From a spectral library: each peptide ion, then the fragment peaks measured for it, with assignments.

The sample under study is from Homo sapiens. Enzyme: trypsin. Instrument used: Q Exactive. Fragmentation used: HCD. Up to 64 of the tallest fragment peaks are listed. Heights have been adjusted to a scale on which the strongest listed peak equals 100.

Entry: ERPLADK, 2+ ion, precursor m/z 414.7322
112.087|6.5% "imm(R-NH3)"
115.086|6.4%
129.102|100.0% "y1-H2O+"
130.086|82.9% "y1-NH3+"
131.070|5.1%
147.112|58.7% "y1+"
152.707|3.6%
158.092|6.7%
175.118|16.5%
183.149|7.1% "PL-CO internal"
187.072|5.4% "AD internal"
199.107|4.9%
209.089|5.9%
211.143|7.7% "PL internal"
226.117|15.9%
226.154|5.4%
227.101|4.9%
244.129|4.3% "y2-H2O+"
245.113|6.0% "y2-NH3+"
262.137|19.4% "y2+"
269.122|32.3% "b2-NH3+"
282.180|4.0% "PLA internal"
286.150|24.6% "b2+"
333.175|10.2% "y3+"
397.211|13.0%
438.280|4.4% "RPLA internal"
468.291|11.0% "a4+"
496.282|20.6% "b4+"
539.329|20.1% "a5+"
542.267|7.3%
543.312|10.9% "y5+"
549.311|5.3% "b5-H2O+"
553.306|8.0%
567.324|26.9% "b5+"
584.351|7.1%
610.363|7.2%
664.349|6.1%
682.349|52.6% "b6+"
699.377|5.5%
700.356|8.6%
756.416|7.1%
Confidence: 0.95

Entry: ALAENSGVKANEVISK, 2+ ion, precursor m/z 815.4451
113.060|16.4%
129.055|30.4%
129.102|43.4% "y1-H2O+"
130.086|15.4% "y1-NH3+"
131.070|73.9%
147.113|39.1% "y1+"
149.081|64.4%
157.134|47.8% "a2+"
167.092|8.5%
185.128|60.7% "b2+"
187.096|16.9%
189.087|13.2%
201.087|15.8% "AE internal"
205.107|28.6%
216.135|18.8% "y2-H2O+"
223.118|28.5%
234.145|100.0% "y2+"
241.128|11.5%
256.165|34.3% "b3+"
279.144|18.4%
280.212|19.8%
284.160|33.1%
297.155|19.0%
302.170|14.6%
315.131|13.7% "AEN internal"
347.228|41.4% "y3+"
357.214|8.5% "a4+"
371.192|10.3%
385.209|11.1% "b4+"
446.297|14.3% "y4+"
496.279|9.4%
509.274|8.8%
542.295|15.9%
592.798|11.9% "b12++"
603.311|34.2%
611.304|8.9%
623.347|14.2% "y12++"
655.376|13.1%
687.866|18.4% "y13++"
689.385|10.3% "y6+"
723.385|30.5% "y14++"
725.341|10.7% "b8-NH3+"
742.382|13.0%
748.365|8.5%
760.420|30.1% "y7+"
785.417|9.1%
797.436|8.7%
805.385|46.1%
806.936|13.7% "precursor-NH3++"
888.515|38.8% "y8+"
904.450|23.3%
941.510|9.1% "b10+"
987.583|8.3% "y9+"
1000.481|9.5%
1044.604|28.8% "y10+"
1099.531|10.1%
1131.637|29.9% "y11+"
1184.596|28.1% "b12+"
1205.617|12.6%
1245.680|29.1% "y12+"
1283.658|27.0% "b13+"
1374.717|11.9% "y13+"
1396.742|17.0% "b14+"
1445.763|10.8% "y14+"
Confidence: 0.99

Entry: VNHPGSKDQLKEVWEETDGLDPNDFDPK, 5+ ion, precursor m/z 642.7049
102.055|6.4% "imm(E)"
110.072|17.4% "imm(H)"
113.060|4.9%
120.081|7.8% "imm(F)"
129.055|7.1%
129.102|51.1% "y1-H2O+"
130.066|7.7%
130.086|5.3% "y1-NH3+"
131.070|16.5%
136.076|6.0%
143.118|7.9% "GL-CO internal"
147.113|12.3% "y1+"
149.081|14.5%
159.092|14.9% "imm(W)"
171.113|6.3% "GL internal"
205.107|4.8%
212.103|12.5% "PN internal"
213.087|4.7% "DP internal"
217.081|4.3% "TD internal"
223.118|6.8%
226.154|16.3% "y2-H2O+"
231.207|4.6%
239.114|4.6%
240.134|4.2%
244.166|100.0% "y2+"
274.102|6.3% "TDG internal"
280.104|4.1%
286.139|6.0% "DGL internal"
327.130|13.7% "DPN internal"
333.167|6.8% "b3-H2O+"
351.177|27.5% "b3+"
371.232|5.9%
416.695|10.3% "y7++"
429.177|4.9%
442.157|4.2% "DPND internal"
474.207|4.0% "y8++"
492.174|4.6% "NDFD internal"
499.300|6.1%
506.264|5.8% "y4+"
572.198|8.2%
589.224|46.7% "PNDFD internal"
621.287|9.9% "y5+"
634.306|4.0%
667.343|4.1% "b12++"
670.378|14.7%
704.246|6.9%
713.382|4.1%
716.885|6.4% "b13++"
717.377|5.4%
735.329|10.1% "y6+"
771.416|5.0%
777.386|4.6%
805.390|5.0%
809.917|5.6% "b14++"
815.359|5.0% "y7-NH3+"
832.384|34.1% "y7+"
874.439|6.7% "b15++"
900.467|5.0%
938.957|7.6% "b16++"
947.408|5.7% "y8+"
1031.533|5.3%
1047.566|7.1%
1075.508|8.0% "b19++"
1124.633|6.0%
Confidence: 0.99